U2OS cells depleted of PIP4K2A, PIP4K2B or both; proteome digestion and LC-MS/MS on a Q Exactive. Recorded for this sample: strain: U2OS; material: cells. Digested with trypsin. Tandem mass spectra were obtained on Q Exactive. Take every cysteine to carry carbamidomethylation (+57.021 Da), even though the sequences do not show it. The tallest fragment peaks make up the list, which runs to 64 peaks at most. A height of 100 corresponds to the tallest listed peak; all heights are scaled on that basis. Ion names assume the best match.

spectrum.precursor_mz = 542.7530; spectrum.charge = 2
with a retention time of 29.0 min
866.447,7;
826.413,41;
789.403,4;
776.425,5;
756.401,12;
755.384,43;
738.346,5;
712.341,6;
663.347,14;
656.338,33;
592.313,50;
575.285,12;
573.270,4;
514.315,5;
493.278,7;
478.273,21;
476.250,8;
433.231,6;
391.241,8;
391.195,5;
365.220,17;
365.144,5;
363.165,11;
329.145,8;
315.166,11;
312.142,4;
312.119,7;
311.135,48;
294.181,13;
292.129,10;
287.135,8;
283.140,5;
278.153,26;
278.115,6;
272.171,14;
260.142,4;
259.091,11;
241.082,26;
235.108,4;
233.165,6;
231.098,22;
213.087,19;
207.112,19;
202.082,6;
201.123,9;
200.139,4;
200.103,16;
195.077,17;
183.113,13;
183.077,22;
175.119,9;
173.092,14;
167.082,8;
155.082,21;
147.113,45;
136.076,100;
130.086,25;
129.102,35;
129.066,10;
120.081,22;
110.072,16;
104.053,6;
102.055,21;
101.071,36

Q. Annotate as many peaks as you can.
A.
a1	102.06
Imm-M	104.05
y1-H2O	129.10
y1-NH3	130.09
Imm-Y	136.08
y1	147.11
int(SL-H2O)	183.11
int(SL)	201.12
int(NS)	202.08
int(AY-CO)	207.11
a2	231.10
int(AY)	235.11
b2-H2O	241.08
b2	259.09
y2-H2O	260.14
int(YN)	278.12
y2	278.15
b3-H2O	312.12
int(NSL)	315.17
int(YNS)	365.14
y3	391.24
y4	478.27
y5-NH3	575.29
y5	592.31
y6-NH3	738.35
y6	755.38
y7	826.41

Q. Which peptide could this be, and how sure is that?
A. EEAYNSLMK [high]